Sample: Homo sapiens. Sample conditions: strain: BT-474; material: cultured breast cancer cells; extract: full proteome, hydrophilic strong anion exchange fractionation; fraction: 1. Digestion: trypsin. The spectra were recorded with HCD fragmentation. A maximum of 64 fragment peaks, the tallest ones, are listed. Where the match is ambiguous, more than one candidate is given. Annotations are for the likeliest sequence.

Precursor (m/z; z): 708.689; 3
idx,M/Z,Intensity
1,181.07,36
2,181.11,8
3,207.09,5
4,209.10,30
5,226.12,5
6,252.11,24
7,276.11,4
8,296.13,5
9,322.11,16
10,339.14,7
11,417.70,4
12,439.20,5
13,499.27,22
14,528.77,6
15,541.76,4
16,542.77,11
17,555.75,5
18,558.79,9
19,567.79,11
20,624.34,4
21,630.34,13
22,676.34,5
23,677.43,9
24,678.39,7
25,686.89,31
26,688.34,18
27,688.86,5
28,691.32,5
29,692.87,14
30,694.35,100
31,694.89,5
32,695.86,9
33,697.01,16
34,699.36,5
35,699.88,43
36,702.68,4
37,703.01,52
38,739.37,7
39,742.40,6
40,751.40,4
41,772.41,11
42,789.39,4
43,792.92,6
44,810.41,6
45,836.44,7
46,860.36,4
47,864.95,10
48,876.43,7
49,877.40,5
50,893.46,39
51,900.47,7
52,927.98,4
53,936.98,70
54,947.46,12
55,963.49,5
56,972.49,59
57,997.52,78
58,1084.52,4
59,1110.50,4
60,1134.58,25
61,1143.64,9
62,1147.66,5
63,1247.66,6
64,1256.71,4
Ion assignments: 630.34 [y5+], 772.41 [y7+], 900.47 [y8+], 997.52 [y9+], 499.27 [y9++], 1134.58 [y10+], 567.79 [y10++], 1247.66 [y11+], 624.34 [y11++], 692.87 [y12++], 742.40 [y13++], 792.92 [y14++], 836.44 [y15++], 864.95 [y16++], 893.46 [y17++], 936.98 [y18++], 972.49 [y19++], 181.07 [b1+], 252.11 [b2+], 339.14 [b3+], 439.20 [b9++], 963.49 [y19-H2O++], 702.68 [parent-H2O+++], 703.01 [parent-NH3+++], 226.12 [int. PQ]
ID: [Carbamyl]-HASGGSTVHIHPQAAPVVC[Carbamidomethyl]R (0.99)
PTMs: carbamylation on the N-terminus and carbamidomethylation on C19; Share of listed intensity explained: 54%; Cleavages seen: 14 of 19; From protein: E3 ubiquitin-protein ligase HUWE1 (HUWE1, Q7Z6Z7); Residues: 3315-3334; Order not fixed by the main ion series: P16-R20